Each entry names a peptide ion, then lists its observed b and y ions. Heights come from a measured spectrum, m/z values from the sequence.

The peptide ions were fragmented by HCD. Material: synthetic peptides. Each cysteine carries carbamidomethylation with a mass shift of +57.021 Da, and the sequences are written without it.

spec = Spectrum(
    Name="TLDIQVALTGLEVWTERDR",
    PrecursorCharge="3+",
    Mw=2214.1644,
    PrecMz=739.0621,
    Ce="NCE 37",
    mz=np.array([175.119, 215.139, 290.146, 330.166, 443.250, 446.247, 481.246, 571.309, 630.820, 676.337, 681.344, 737.886, 773.405, 822.939, 862.417, 886.968, 943.510, 961.485, 1001.024, 1090.528, 1260.633, 1361.681, 1474.765]),
    relInt=np.array([50, 56, 5, 100, 8, 4, 17, 3, 17, 3, 31, 36, 98, 88, 6, 75, 48, 9, 78, 5, 6, 6, 5]),
    ion=["y1", "b2", "y2", "b3", "b4", "y3", "y7++", "b5", "y10++", "y5", "y11++", "y12++", "y13++", "y14++", "y6", "y15++", "y16++", "y7", "y17++", "y8", "y10", "y11", "y12"]
)

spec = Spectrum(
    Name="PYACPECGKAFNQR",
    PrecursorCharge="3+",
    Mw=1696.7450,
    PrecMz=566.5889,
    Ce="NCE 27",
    mz=np.array([175.119, 261.123, 332.160, 382.214, 410.725, 417.220, 490.740, 492.191, 564.289, 567.739, 603.788, 635.326, 683.803, 718.286, 719.322, 763.421, 800.853, 820.442, 980.473, 1206.568]),
    relInt=np.array([1, 20, 10, 1, 1, 2, 9, 10, 8, 1, 66, 17, 35, 4, 100, 2, 64, 5, 5, 11]),
    ion=["y1", "b2", "b3", "y6++", "y7++", "y3", "y8++", "b4", "y4", "b10++", "y10++", "y5", "y11++", "b6", "y12++", "y6", "y13++", "y7", "y8", "y10"]
)

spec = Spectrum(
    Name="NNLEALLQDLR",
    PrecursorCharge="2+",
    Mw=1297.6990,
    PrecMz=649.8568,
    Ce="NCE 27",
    mz=np.array([175.119, 229.093, 288.203, 342.177, 403.230, 471.220, 531.289, 535.814, 542.257, 644.373, 655.341, 757.457, 768.425, 828.494, 957.536, 1070.620]),
    relInt=np.array([7, 98, 26, 55, 16, 17, 36, 2, 13, 63, 9, 46, 3, 88, 100, 41]),
    ion=["y1", "b2", "y2", "b3", "y3", "b4", "y4", "y9++", "b5", "y5", "b6", "y6", "b7", "y7", "y8", "y9"]
)

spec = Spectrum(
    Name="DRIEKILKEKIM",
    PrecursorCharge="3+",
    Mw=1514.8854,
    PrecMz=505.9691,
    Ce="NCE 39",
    mz=np.array([150.058, 263.142, 272.135, 321.682, 324.691, 378.224, 381.233, 385.219, 391.237, 434.766, 437.775, 498.814, 514.262, 520.280, 563.335, 627.382, 642.357, 648.375, 683.924, 755.441, 761.459, 868.525, 996.620, 1125.663]),
    relInt=np.array([61, 11, 19, 2, 3, 28, 4, 11, 11, 5, 1, 11, 49, 10, 14, 18, 100, 22, 10, 20, 9, 14, 11, 6]),
    ion=["y1", "y2", "b2", "b5++", "y5++", "b6++", "y6++", "b3", "y3", "b7++", "y7++", "b8++", "b4", "y4", "b9++", "b10++", "b5", "y5", "b11++", "b6", "y6", "b7", "b8", "b9"]
)